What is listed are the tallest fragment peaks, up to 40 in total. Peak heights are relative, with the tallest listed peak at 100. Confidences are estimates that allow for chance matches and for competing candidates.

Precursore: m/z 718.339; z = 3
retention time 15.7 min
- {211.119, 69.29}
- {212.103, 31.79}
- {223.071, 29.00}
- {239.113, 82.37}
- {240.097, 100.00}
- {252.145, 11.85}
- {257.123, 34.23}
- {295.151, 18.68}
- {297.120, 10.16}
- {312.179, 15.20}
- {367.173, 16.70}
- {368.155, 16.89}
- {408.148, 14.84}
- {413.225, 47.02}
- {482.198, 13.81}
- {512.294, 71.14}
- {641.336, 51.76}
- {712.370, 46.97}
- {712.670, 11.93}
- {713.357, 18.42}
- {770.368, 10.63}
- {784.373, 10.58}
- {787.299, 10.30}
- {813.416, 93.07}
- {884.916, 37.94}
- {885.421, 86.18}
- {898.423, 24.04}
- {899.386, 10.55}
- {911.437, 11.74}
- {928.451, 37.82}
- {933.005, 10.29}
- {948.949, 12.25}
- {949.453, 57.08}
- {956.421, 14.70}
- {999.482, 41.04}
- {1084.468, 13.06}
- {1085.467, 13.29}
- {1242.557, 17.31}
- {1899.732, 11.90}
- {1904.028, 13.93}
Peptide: QQQGGANARQDADTAEVTHR 99%
Matched intensity: 62%; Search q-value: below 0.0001; From protein: Uncharacterized protein (LMXM_26_2250, E9AYK5); Protein positions: 384-403
Ion assignments: 239.113 b2-H2O, 240.097 b2-NH3, 257.123 b2, 295.151 y2-NH3, 312.179 y2, 367.173 b3-H2O, 368.155 b3-NH3, 413.225 y3, 482.198 b5-NH3, 512.294 y4, 641.336 y5, 712.370 y6, 712.670 prec-NH3+++, 813.416 y7, 884.916 y17++, 911.437 b9, 928.451 y8, 948.949 y18++, 999.482 y9, 1242.557 y11

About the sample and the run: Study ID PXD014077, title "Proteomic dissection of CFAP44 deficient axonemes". Source organism: Leishmania mexicana MHOM/GT/2001/U1103. Digestion: trypsin. Acquired on Q Exactive with HCD.